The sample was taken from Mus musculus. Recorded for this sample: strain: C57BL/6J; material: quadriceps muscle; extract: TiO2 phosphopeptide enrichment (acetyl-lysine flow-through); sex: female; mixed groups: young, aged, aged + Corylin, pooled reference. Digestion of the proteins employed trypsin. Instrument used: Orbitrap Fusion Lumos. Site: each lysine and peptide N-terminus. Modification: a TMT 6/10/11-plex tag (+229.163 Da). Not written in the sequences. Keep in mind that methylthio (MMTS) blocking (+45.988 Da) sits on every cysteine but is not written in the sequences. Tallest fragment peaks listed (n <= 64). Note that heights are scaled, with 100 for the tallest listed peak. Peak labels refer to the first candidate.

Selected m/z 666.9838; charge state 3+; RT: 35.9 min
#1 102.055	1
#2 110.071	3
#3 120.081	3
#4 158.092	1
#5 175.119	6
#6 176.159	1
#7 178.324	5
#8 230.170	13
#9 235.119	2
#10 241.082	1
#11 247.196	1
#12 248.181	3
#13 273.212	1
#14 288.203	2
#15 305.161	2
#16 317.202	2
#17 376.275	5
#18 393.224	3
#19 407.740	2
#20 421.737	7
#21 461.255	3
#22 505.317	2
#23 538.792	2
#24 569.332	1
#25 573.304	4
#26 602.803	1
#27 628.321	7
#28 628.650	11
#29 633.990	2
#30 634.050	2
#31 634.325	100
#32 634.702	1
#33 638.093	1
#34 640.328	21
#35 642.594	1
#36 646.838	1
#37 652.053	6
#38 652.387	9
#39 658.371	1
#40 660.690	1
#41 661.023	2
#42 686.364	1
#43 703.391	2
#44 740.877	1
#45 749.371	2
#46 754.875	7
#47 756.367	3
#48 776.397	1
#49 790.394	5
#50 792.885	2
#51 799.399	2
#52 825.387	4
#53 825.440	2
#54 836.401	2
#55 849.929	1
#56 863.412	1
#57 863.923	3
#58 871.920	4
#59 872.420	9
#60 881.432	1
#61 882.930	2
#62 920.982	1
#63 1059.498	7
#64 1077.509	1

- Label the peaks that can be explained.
  102.055	imm E
110.071	imm H
120.081	imm F
158.092	y1-NH3
175.119	y1
230.170	cleaved tag
235.119	int. PH
305.161	y2-NH3
317.202	b1
393.224	y3
421.737	b6++
461.255	b3
538.792	b8++
573.304	b9-H3PO4++
634.325	p-H3PO4+++
646.838	b10-H3PO4++
658.371	a5
686.364	b5
749.371	y13-H3PO4++
754.875	b12-H3PO4++
756.367	y6
790.394	b13-H3PO4++
792.885	y14-H3PO4++
825.387	y7-H3PO4
825.440	b6-NH3
863.923	b14-H3PO4++
1059.498	y9-H3PO4

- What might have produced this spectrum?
  SSGPQRPHS(+79.97)FSEAFR, 0.99

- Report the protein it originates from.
  Serine/threonine-protein kinase MRCK gamma (Cdc42bpg, Q80UW5), residues 1473 to 1487.

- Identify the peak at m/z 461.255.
  At m/z 461.255 the ion is b3, which denotes the first 3 residues (SSG), charge 1+.